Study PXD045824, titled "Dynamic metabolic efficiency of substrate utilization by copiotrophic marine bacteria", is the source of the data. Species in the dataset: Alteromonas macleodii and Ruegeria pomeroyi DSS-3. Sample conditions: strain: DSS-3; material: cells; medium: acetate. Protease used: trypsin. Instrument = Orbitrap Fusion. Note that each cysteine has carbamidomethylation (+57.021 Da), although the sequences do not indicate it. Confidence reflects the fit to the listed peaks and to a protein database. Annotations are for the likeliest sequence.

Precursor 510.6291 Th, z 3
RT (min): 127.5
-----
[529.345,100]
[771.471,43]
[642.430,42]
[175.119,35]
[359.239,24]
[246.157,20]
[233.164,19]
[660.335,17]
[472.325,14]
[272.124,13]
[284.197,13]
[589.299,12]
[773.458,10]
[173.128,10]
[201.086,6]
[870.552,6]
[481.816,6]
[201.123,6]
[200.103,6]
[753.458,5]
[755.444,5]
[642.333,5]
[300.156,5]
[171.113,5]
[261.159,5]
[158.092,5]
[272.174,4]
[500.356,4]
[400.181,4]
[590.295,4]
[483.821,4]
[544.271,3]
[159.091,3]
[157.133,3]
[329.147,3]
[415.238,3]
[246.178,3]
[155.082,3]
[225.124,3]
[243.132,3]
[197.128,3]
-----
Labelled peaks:
ion	m/z
y1-NH3	158.09
int AV	171.11
y1	175.12
int GAA	200.10
int AE	201.09
int EL-H2O	225.12
a2	233.16
int EL	243.13
y2	246.16
b2	261.16
int AAE	272.12
int LGL	284.20
int EAV	300.16
int GAAE	329.15
y3	359.24
y4	472.33
y5	529.35
b6	589.30
b7-H2O	642.33
y6	642.43
b7	660.34
y7-H2O	753.46
y7	771.47
y8	870.55
Likeliest peptide: LFGAAEAVELGLLAR
Confidence: 99%
Elemental formula: C70H116N18O20; Monoisotopic mass: 1528.8613 Da; Intensity explained: 84%; Backbone bonds with an ion: 10 of 14; Source protein: Enoyl-CoA hydratase/isomerase family protein (SPO2787, Q5LPR2); Residues: 168-182; Order taken from the database: L1-F2, G3-E6